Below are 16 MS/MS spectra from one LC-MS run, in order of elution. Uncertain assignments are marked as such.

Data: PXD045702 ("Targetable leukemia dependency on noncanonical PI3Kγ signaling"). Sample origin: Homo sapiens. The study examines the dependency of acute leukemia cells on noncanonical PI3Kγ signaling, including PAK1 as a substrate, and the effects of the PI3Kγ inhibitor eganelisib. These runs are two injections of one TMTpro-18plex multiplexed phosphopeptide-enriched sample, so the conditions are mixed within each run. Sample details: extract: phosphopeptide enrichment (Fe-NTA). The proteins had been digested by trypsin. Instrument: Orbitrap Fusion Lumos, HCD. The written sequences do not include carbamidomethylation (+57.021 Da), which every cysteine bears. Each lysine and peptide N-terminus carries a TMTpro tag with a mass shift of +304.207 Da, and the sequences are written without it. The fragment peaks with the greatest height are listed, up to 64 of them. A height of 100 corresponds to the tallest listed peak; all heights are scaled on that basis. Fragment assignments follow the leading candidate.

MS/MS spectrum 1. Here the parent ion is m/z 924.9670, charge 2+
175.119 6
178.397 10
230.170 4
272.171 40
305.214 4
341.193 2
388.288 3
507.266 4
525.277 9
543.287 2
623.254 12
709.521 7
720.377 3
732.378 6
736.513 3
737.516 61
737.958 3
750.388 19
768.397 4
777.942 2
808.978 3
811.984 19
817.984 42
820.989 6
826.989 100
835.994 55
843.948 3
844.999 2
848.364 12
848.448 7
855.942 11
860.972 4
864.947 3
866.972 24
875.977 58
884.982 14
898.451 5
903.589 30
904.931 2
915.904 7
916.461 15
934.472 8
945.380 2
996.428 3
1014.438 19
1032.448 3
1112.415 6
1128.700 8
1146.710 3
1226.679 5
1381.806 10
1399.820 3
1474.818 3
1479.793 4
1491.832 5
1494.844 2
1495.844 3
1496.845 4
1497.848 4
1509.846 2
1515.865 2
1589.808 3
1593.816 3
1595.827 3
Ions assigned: {"737.516": "b1", "875.977": "p-H3PO4++", "272.171": "y2", "903.589": "b3-H3PO4", "750.388": "y7-H3PO4", "1014.438": "y9-H3PO4", "848.364": "y7", "623.254": "y5", "525.277": "y5-H3PO4", "1128.700": "b5-H3PO4", "709.521": "a1", "175.119": "y1", "1112.415": "y9", "1226.679": "b5", "1479.793": "b8-H3PO4", "305.214": "tag ion", "341.193": "y3-H3PO4"}
Potential peptides:
#1 KPS(ph)PQPSS(ph)PR 98%

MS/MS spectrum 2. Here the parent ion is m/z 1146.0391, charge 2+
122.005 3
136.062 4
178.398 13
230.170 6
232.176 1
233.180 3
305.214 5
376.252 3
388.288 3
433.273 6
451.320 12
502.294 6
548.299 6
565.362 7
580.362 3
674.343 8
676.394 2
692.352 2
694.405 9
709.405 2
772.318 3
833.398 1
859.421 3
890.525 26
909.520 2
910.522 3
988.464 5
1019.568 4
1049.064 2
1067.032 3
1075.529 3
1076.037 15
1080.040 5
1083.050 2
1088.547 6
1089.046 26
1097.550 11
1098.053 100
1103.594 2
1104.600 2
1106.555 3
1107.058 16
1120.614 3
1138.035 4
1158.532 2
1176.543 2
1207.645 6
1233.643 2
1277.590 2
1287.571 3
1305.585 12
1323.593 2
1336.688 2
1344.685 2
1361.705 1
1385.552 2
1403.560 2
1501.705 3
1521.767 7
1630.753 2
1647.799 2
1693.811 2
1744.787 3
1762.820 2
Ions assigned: {"451.320": "y1", "433.273": "b2", "548.299": "b3", "305.214": "tag ion", "376.252": "b1", "580.362": "y2", "709.405": "y3", "1104.600": "y7 isotope", "909.520": "y5", "1103.594": "y7", "833.398": "b6-H3PO4"}
Potential peptides:
#1 AGDTS(ph)DQEGHSLEEK 60%
#2 AGDT(ph)SDQEGHSLEEK 30%
These differ only in where the modification sits.

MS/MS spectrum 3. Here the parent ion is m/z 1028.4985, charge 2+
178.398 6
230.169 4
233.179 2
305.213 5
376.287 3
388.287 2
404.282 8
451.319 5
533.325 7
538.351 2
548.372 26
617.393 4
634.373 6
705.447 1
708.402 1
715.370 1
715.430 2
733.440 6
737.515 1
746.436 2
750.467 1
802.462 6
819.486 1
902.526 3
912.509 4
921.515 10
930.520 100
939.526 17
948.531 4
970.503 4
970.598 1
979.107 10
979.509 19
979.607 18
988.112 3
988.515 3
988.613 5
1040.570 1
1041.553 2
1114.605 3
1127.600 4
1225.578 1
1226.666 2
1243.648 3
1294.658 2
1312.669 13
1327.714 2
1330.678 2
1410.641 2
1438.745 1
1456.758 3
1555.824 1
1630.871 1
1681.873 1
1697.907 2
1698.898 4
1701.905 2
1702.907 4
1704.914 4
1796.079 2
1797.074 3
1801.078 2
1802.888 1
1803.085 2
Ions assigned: {"930.520": "b6-H2O", "548.372": "y2", "979.509": "p-H3PO4++", "404.282": "b1", "533.325": "b2", "802.462": "b5-H2O", "634.373": "b3", "733.440": "b4", "451.319": "y1", "305.213": "tag ion", "948.531": "b6", "617.393": "y3-H3PO4", "1243.648": "b9-H3PO4", "376.287": "a1", "1114.605": "b8-H3PO4", "746.436": "y4-H3PO4", "715.430": "b4-H2O", "1410.641": "b10-H3PO4", "1225.578": "y8-H3PO4", "705.447": "a4", "715.370": "y3"}
Potential peptides:
#1 VETVSQPS(ph)ES(ph)PK 95%

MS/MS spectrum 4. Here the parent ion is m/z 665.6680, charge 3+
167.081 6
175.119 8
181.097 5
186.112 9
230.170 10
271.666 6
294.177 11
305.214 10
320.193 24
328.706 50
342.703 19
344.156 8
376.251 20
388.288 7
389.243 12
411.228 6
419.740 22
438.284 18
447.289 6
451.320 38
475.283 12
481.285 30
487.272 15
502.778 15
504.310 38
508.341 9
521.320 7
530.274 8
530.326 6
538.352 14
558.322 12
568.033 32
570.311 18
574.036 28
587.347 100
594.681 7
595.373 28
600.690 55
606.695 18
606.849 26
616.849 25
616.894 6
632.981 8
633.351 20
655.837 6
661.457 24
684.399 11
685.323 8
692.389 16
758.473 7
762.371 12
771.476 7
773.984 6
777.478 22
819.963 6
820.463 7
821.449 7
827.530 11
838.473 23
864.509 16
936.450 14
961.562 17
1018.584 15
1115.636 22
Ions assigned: {"587.347": "b3-H3PO4", "451.320": "y1", "504.310": "b2", "481.285": "y7-H3PO4++", "595.373": "y3", "606.849": "y10-H3PO4++", "838.473": "b6-H3PO4", "1115.636": "y9-H3PO4", "777.478": "y5-H3PO4", "376.251": "b1", "961.562": "y7-H3PO4", "864.509": "y6-H3PO4", "1018.584": "y8-H3PO4", "936.450": "b6", "538.352": "y2", "762.371": "y4", "389.243": "y5-H3PO4++", "558.322": "y9-H3PO4++", "684.399": "b4-H3PO4", "305.214": "tag ion", "530.274": "y7++", "685.323": "b3", "521.320": "y2-NH3", "655.837": "y10++"}
Potential peptides:
#1 AQT(ph)PPGPSLS(ph)GSK 99%

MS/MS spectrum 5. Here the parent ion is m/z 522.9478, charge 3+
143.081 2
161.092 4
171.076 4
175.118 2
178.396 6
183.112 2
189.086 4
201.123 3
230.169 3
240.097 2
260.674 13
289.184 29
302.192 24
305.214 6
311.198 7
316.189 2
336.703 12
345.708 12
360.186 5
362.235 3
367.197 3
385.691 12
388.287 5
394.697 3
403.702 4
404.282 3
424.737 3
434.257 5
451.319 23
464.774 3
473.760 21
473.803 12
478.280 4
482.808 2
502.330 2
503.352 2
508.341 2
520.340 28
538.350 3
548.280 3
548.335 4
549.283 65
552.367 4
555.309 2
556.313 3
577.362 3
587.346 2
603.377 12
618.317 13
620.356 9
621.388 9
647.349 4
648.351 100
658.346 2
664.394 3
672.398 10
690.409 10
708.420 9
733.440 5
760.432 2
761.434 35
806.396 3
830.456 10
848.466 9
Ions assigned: {"648.351": "b3", "549.283": "b2", "761.434": "b4", "520.340": "y2-H3PO4", "451.319": "y1", "618.317": "y2", "260.674": "y2-H3PO4++", "830.456": "b5-H2O", "621.388": "y3-H3PO4", "620.356": "a3", "848.466": "b5", "708.420": "y4-H3PO4", "311.198": "y3-H3PO4++", "305.214": "tag ion", "360.186": "y3++", "733.440": "a4", "434.257": "b1", "161.092": "int(ST-CO)", "189.086": "int(ST)", "171.076": "int(ST-H2O)", "403.702": "y4++", "806.396": "y4", "394.697": "y4-H2O++", "201.123": "int(LS)", "183.112": "int(LS-H2O)"}
Potential peptides:
#1 EDVLSTS(ph)K 99%

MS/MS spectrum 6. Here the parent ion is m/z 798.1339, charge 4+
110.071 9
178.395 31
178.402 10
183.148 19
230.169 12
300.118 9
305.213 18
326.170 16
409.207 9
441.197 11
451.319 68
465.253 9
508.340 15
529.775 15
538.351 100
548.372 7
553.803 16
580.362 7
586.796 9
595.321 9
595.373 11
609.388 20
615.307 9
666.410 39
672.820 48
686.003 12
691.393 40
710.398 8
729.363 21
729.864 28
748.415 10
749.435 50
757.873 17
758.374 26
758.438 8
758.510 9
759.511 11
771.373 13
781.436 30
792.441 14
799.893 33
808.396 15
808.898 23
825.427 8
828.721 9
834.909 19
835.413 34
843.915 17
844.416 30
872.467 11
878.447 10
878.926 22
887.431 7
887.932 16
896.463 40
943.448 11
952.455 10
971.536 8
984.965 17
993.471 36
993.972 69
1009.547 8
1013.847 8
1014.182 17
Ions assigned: {"538.351": "y2", "993.972": "b17-H3PO4++ isotope", "451.319": "y1", "672.820": "b10++", "896.463": "y6", "691.393": "b4", "666.410": "y4", "993.471": "b17-H3PO4++", "835.413": "b14-H2O++ isotope", "781.436": "y5", "844.416": "b14++ isotope", "729.864": "b11++ isotope", "758.374": "b12++ isotope", "808.898": "b13++ isotope", "729.363": "b11++", "609.388": "y3", "834.909": "b14-H2O++", "305.213": "tag ion", "843.915": "b14++", "757.873": "b12++", "326.170": "int(PLD)", "553.803": "y8++", "887.932": "b15++ isotope", "529.775": "b7++", "808.396": "b13++", "792.441": "b5", "441.197": "int(PLDD)", "878.447": "y6-H2O", "595.321": "y9-H3PO4++", "465.253": "b6++", "615.307": "b9++", "586.796": "b8++", "110.071": "Imm-H", "1009.547": "y7", "887.431": "b15++", "548.372": "a3"}
Potential peptides:
#1 AVTDTHENGDLGTASET(ph)PLDDGASK 98%

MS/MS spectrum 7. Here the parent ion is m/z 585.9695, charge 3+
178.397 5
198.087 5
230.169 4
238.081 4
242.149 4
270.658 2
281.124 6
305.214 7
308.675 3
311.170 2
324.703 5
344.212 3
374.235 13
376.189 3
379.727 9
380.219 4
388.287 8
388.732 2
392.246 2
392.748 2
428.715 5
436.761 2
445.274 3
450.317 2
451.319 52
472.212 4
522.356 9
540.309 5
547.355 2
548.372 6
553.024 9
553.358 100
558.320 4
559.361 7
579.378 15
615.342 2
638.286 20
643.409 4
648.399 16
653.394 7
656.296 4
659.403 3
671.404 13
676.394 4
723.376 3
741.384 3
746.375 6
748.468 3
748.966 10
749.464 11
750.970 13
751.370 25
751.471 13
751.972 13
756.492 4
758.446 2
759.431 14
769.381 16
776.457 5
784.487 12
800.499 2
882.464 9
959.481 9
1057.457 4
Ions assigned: {"451.319": "y1", "751.370": "b4-H2O", "638.286": "b3-H2O", "648.399": "y4-H3PO4", "769.381": "b4", "579.378": "y3", "671.404": "b4-H3PO4", "784.487": "b5-H3PO4", "522.356": "y2", "882.464": "b5", "305.214": "tag ion", "746.375": "y4", "776.457": "y5-H3PO4", "324.703": "y4-H3PO4++", "428.715": "y5-H2O++", "558.320": "b3-H3PO4", "656.296": "b3", "472.212": "b1", "741.384": "a4", "445.274": "y6-H3PO4++", "388.732": "y5-H3PO4++"}
Potential peptides:
#1 S(ph)PSLLQS(ph)GAK 99%

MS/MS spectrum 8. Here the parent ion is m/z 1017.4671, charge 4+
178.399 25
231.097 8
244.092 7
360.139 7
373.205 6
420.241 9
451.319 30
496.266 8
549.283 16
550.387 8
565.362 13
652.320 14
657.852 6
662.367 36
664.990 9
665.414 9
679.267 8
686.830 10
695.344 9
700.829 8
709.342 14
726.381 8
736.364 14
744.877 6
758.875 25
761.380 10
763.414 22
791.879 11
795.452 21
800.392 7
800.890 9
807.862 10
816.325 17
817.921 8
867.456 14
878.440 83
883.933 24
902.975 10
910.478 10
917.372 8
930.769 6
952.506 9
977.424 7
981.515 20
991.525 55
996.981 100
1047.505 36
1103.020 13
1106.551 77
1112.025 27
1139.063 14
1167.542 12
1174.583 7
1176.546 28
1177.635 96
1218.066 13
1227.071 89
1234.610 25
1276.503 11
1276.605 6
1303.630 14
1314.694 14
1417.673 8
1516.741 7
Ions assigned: {"996.981": "y15++", "1177.635": "y8", "1227.071": "y19++", "878.440": "b5", "1106.551": "b7", "991.525": "b6", "1047.505": "y16++", "662.367": "b3", "451.319": "y1", "1176.546": "y18++", "1112.025": "y17++", "1234.610": "b8", "883.933": "y13++", "763.414": "b4", "795.452": "y4", "981.515": "y6", "549.283": "b2", "1303.630": "b9-H3PO4", "1314.694": "y9", "565.362": "y2", "1103.020": "y17-H2O++", "1218.066": "y19-H2O++", "1167.542": "y18-H2O++", "910.478": "y5", "420.241": "b1", "664.990": "y15+++", "1417.673": "b10-H3PO4", "231.097": "int(TE)", "679.267": "int(PEGEEH)", "726.381": "y10++", "1516.741": "b11-H3PO4", "244.092": "int(DQ)", "360.139": "int(TEE)", "1276.605": "y20++", "657.852": "y9++"}
Potential peptides:
#1 DELTDLDQS(ph)NVTEETPEGEEHHPVADTENK 99%

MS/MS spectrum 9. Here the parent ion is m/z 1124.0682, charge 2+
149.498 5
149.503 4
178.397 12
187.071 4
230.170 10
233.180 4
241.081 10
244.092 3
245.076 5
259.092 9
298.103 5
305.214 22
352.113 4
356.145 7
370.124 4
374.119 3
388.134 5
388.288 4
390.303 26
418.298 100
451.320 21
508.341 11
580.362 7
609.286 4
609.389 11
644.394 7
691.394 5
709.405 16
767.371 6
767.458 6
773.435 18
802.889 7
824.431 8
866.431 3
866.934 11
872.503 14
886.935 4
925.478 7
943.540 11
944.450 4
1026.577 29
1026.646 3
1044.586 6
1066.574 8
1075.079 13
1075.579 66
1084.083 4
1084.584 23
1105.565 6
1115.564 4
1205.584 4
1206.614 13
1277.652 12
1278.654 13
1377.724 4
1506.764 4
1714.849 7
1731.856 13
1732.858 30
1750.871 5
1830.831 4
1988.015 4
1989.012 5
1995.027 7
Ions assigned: {"418.298": "b1", "1026.577": "b7-H2O", "390.303": "a1", "305.214": "tag ion", "451.320": "y1", "773.435": "b4", "709.405": "y3", "872.503": "b5", "1731.856": "y13-H3PO4", "1278.654": "y9-H3PO4 isotope", "1206.614": "y8-H3PO4", "1075.079": "p-H3PO4++", "1277.652": "y9-H3PO4", "943.540": "b6", "241.081": "int(EE-H2O)", "259.092": "int(EE)", "824.431": "y4", "580.362": "y2", "644.394": "b3", "925.478": "y5", "356.145": "int(PEE)", "1105.565": "y7-H3PO4", "1044.586": "b7", "691.394": "y3-H2O", "245.076": "int(DE)", "374.119": "int(DEE)", "866.431": "y13-H3PO4++"}
Potential peptides:
#1 LPEEVATPT(ph)TDEEK 85%
#2 LPEEVAT(ph)PTTDEEK 10%
These differ only in where the modification sits.

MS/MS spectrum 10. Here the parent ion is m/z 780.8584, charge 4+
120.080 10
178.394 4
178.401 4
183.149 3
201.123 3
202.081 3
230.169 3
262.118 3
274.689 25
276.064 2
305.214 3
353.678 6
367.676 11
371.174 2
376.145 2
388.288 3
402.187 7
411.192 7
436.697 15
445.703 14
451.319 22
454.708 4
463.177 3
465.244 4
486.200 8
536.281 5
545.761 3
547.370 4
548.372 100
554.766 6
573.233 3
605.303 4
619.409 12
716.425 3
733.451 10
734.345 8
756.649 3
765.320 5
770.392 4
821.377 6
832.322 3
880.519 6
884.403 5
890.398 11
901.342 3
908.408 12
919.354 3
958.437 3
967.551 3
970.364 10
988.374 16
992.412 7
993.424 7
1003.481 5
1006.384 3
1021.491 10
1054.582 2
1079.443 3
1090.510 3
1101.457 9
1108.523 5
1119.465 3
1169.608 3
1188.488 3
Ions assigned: {"548.372": "y2", "274.689": "y2++", "451.319": "y1", "988.374": "b6-H2O", "619.409": "y3", "908.408": "b6-H3PO4", "733.451": "y4", "1021.491": "b7-H3PO4", "120.080": "Imm-F", "1101.457": "b7-H2O", "734.345": "b4-H3PO4", "486.200": "int(PLCD)", "821.377": "b5-H3PO4", "880.519": "y5", "1108.523": "b8-H3PO4", "536.281": "b2", "770.392": "y11++", "465.244": "b1", "605.303": "b3-H3PO4", "573.233": "int(PLCDS)", "901.342": "b5-H2O", "262.118": "int(FN)", "305.214": "tag ion", "202.081": "int(SN)", "1119.465": "b7", "1188.488": "b8-H2O", "1006.384": "b6", "1169.608": "y8", "716.425": "y4-NH3", "832.322": "b4", "919.354": "b5", "201.123": "int(SI)", "967.551": "y6", "371.174": "int(PLC)", "376.145": "int(SSSN)", "276.064": "int(CD)", "1054.582": "y7"}
Potential peptides:
#1 CAS(ph)ESSISSSNSPLCDSSFNAPK 99%

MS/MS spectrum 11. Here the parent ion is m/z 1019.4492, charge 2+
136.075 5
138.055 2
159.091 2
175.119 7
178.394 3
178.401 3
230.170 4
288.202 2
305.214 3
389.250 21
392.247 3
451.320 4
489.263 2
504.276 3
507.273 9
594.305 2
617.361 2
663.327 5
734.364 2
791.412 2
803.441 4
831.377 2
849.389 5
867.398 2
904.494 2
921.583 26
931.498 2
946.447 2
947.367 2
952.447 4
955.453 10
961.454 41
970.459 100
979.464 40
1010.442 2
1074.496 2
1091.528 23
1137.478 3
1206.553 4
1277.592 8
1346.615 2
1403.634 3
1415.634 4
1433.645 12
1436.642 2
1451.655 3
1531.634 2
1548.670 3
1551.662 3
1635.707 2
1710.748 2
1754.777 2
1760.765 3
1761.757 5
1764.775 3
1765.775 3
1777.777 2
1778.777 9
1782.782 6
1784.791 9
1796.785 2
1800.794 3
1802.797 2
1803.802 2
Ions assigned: {"970.459": "p-H3PO4++", "1091.528": "y8", "389.250": "y3", "1433.645": "y12-H3PO4", "507.273": "b2", "1277.592": "y10", "175.119": "y1", "663.327": "b4-H3PO4", "849.389": "b6-H3PO4", "1206.553": "y9", "803.441": "y6", "305.214": "tag ion", "1551.662": "b11-H3PO4", "1137.478": "b8-H3PO4", "504.276": "y4", "1548.670": "y13-H3PO4", "392.247": "b1", "288.202": "y2", "931.498": "y7", "1346.615": "y11-H3PO4", "617.361": "y5", "947.367": "b6", "159.091": "Imm-W", "734.364": "b5-H3PO4", "594.305": "b3", "1010.442": "p-H2O++", "489.263": "b2-H2O", "1436.642": "b10-H3PO4", "1074.496": "y8-NH3", "1531.634": "y12"}
Potential peptides:
#1 SDSS(ph)ADCQWLDTLR 99%

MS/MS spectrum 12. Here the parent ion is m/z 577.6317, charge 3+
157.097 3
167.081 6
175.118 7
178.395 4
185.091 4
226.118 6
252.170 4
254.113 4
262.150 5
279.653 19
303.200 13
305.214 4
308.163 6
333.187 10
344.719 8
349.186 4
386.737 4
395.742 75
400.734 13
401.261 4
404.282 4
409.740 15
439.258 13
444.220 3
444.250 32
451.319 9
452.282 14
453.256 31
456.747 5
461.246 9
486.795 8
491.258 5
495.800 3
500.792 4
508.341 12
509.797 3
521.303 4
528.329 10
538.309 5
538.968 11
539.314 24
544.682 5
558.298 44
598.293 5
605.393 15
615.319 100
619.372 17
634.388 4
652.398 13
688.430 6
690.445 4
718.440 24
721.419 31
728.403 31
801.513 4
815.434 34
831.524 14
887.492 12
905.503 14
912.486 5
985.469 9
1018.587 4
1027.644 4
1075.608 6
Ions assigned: {"615.319": "y6", "558.298": "y5", "815.434": "y8", "728.403": "y7", "721.419": "b4-H3PO4", "539.314": "b2", "279.653": "y5++", "452.282": "b1", "905.503": "b6-H3PO4", "652.398": "b3", "333.187": "y3", "461.246": "y4", "985.469": "b6-H2O", "175.118": "y1", "167.081": "int(PS-H2O)", "308.163": "y6++", "226.118": "int(PQ)", "1075.608": "b8-H3PO4", "262.150": "y2", "598.293": "y6-NH3", "912.486": "y9", "456.747": "y9++", "491.258": "y10-H3PO4++", "521.303": "b2-H2O", "634.388": "b3-H2O", "185.091": "int(PS)", "1018.587": "b7-H3PO4", "305.214": "tag ion", "444.220": "y4-NH3", "157.097": "int(PS-CO)"}
Potential peptides:
#1 FSLS(ph)PSLGPQASR 99%

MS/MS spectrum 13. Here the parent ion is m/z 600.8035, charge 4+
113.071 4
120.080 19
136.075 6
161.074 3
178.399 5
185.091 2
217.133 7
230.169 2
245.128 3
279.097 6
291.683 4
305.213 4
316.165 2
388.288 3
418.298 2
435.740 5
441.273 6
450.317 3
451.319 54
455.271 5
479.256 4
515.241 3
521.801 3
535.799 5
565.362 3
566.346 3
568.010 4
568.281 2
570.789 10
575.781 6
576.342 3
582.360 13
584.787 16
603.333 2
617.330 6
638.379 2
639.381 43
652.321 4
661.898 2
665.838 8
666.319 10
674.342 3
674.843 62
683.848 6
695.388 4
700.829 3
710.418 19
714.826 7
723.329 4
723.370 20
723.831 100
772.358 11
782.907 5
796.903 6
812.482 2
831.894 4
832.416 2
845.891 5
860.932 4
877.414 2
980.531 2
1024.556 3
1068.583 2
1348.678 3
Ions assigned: {"723.831": "b9++", "674.843": "b9-H3PO4++", "451.319": "y1", "639.381": "y3", "723.370": "b10-H3PO4++", "710.418": "y4", "120.080": "Imm-F", "584.787": "b7++", "582.360": "y2", "772.358": "b10++", "666.319": "b8++", "217.133": "int(PF-CO)", "714.826": "b9-H2O++", "796.903": "b11-H3PO4++", "136.075": "Imm-Y", "617.330": "b8-H3PO4++", "575.781": "b7-H2O++", "279.097": "int(YD)", "535.799": "b7-H3PO4++", "845.891": "b11++", "435.740": "b5-H3PO4++", "860.932": "b13-H3PO4++", "305.213": "tag ion", "291.683": "y2++", "479.256": "b6-H3PO4++", "576.342": "b2", "1348.678": "b9-H3PO4", "245.128": "int(PF)", "316.165": "int(PFA)", "832.416": "b12-H3PO4++"}
Potential peptides:
#1 DRPQS(ph)SIYDPFAGMK 95%
#2 DRPQSS(ph)IYDPFAGMK 5%
These differ only in where the modification sits.

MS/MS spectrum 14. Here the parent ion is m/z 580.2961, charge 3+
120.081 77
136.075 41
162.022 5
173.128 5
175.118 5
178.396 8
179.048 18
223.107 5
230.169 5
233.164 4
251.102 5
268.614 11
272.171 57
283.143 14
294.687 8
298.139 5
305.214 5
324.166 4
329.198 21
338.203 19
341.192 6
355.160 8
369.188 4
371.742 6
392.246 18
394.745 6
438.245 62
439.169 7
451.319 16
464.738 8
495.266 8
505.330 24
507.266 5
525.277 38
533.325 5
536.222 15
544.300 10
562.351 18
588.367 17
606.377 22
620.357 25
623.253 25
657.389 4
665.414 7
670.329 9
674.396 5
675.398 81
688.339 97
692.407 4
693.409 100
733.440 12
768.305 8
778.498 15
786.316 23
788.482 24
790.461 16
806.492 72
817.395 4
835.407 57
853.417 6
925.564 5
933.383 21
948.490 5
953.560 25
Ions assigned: {"675.398": "b4", "788.482": "b5", "933.383": "y9-H2O", "392.246": "b1", "588.367": "b3", "853.417": "y9-H3PO4", "175.118": "y1", "305.214": "tag ion", "657.389": "b4-H2O"}
Potential peptides:
#1 SVPSIAAATGTHS(ph)R 35%
#2 SVPSIAAATGT(ph)HSR 25%
#3 SVPSIAAAT(ph)GTHSR 25%
These differ only in where the modification sits.

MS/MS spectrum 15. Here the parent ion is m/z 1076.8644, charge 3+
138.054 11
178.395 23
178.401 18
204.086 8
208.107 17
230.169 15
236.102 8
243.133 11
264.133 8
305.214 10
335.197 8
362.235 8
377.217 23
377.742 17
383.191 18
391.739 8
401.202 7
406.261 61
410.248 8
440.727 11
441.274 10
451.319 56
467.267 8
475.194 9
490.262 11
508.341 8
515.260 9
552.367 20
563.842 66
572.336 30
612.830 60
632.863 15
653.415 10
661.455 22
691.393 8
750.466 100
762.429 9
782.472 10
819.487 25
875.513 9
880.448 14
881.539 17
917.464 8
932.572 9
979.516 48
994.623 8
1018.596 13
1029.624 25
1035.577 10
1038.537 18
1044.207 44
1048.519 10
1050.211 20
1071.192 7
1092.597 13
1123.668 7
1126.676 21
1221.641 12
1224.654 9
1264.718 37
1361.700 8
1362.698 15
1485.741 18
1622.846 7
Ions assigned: {"451.319": "y1", "1044.207": "p-H3PO4+++", "661.455": "y3", "1035.577": "y6", "1048.519": "b16-H3PO4++", "305.214": "tag ion", "762.429": "b5", "875.513": "b6", "691.393": "b4", "362.235": "b1", "1071.192": "p-NH3+++"}
Potential peptides:
#1 GVTEAIQNFS(ph)FRSQEDMNEPLK 50%
#2 GVTEAIQNFSFRS(ph)QEDMNEPLK 40%
These differ only in where the modification sits.

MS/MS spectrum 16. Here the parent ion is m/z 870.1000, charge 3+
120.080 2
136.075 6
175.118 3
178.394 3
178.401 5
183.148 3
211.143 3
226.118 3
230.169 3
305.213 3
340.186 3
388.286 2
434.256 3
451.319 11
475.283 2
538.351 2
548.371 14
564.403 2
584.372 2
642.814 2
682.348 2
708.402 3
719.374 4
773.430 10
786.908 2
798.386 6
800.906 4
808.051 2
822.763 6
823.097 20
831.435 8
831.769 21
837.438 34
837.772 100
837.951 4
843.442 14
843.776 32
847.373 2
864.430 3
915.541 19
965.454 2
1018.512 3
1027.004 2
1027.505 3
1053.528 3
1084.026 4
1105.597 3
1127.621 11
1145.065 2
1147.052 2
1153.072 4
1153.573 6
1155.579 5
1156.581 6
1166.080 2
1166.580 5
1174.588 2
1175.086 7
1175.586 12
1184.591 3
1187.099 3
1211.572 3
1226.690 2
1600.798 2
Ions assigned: {"837.772": "p-H3PO4+++ isotope", "837.438": "p-H3PO4+++", "915.541": "y9", "1127.621": "y11", "773.430": "y14++", "798.386": "b11-H3PO4++", "136.075": "Imm-Y", "837.951": "y15++", "175.118": "y1", "1027.505": "b16-H3PO4++ isotope", "1018.512": "y18++", "305.213": "tag ion", "1226.690": "y12", "1027.004": "b16-H3PO4++", "642.814": "b8-H3PO4++", "965.454": "b6-H3PO4", "475.283": "b2-H3PO4", "847.373": "b11++"}
Potential peptides:
#1 TS(ph)MTEEYRVPDGMVGLIIGR 65%
#2 T(ph)SMTEEYRVPDGMVGLIIGR 20%
#3 TSMT(ph)EEYRVPDGMVGLIIGR 5%
These differ only in where the modification sits.